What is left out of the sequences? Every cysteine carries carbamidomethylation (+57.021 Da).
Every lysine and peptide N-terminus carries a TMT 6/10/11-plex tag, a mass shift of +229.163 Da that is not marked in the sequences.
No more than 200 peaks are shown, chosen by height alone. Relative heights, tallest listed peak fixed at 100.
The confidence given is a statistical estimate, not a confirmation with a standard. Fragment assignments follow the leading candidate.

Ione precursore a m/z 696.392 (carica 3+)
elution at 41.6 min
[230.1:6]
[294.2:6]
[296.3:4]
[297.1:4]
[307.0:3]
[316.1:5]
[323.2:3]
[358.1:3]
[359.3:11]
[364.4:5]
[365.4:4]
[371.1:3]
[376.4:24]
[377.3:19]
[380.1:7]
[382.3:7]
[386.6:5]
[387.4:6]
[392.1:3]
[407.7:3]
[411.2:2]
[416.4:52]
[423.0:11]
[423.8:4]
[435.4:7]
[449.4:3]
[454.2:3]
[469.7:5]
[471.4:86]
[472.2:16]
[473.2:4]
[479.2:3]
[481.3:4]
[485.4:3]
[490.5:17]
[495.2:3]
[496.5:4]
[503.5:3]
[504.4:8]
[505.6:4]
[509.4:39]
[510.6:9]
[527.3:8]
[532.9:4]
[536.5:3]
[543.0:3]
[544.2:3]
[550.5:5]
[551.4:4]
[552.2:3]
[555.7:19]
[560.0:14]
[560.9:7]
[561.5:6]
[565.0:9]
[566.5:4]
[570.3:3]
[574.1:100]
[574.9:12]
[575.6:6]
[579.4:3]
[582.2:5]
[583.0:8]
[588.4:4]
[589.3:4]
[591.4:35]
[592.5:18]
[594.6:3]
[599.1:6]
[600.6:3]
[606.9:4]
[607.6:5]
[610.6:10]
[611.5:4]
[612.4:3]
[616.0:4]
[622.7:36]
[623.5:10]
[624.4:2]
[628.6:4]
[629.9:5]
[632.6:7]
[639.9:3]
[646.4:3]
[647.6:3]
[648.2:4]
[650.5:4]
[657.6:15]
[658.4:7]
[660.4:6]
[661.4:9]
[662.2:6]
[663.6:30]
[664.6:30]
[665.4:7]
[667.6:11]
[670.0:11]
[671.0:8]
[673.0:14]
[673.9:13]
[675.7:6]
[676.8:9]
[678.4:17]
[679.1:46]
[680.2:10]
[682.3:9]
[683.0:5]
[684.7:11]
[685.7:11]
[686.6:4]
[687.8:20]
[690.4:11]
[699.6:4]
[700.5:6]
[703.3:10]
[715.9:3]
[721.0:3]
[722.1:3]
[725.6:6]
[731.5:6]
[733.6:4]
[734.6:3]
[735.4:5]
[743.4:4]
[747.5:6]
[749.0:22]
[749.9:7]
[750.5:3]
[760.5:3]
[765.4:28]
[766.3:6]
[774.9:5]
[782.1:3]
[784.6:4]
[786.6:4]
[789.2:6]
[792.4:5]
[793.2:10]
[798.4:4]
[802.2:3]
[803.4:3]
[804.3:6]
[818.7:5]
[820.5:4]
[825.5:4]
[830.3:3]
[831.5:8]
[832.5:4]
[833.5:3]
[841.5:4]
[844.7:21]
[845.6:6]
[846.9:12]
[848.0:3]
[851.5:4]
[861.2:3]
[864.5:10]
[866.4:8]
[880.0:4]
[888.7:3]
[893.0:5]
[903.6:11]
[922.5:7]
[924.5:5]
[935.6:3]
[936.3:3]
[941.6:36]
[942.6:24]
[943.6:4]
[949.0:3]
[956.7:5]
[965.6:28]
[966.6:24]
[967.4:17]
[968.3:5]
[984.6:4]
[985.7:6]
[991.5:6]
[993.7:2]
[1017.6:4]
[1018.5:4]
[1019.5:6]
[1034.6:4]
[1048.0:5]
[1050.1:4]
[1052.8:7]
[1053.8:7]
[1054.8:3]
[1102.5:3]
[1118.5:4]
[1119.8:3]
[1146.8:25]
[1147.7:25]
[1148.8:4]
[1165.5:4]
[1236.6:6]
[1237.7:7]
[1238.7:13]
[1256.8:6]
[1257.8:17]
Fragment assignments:
ion	m/z
y1 +K	376.4
y2 +Q	504.4
y3 +S	591.4
y5 +GV	747.5
y6 +P	844.7
y6^2	423.0
y7 +P	941.6
y7^2	471.4
y10 +GEE	1256.8
b3 +EKD	831.5
b3^2	416.4
b4 +G	888.7
b5 +E	1017.6
b5^2	509.4
b6 +E	1146.8
b6^2	574.1
b7^2 +P	622.7
b10^2 +PGV	749.0
b6-H2O^2	565.0
y3+i	592.5
b3+i	832.5
y6+i	845.6
y7+i	942.6
Peptide: EKDGEEPPGVSQK (99%)
Theoretical neutral mass: 2086.1515 Da | Matched intensity: 32% | Bond coverage: 9 of 12 | Species: Mus musculus | Observed mass: 2086.154 Da

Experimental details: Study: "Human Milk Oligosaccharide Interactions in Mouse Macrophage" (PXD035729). Sampled organism(s): Mus musculus. Sample details: strain: RAW 264.7; material: macrophage cells; extract: streptavidin enrichment of probe-crosslinked proteins. Enzyme: trypsin. The experiment used CID for fragmentation. Low-resolution MS/MS; allow 0.5 m/z on fragment masses.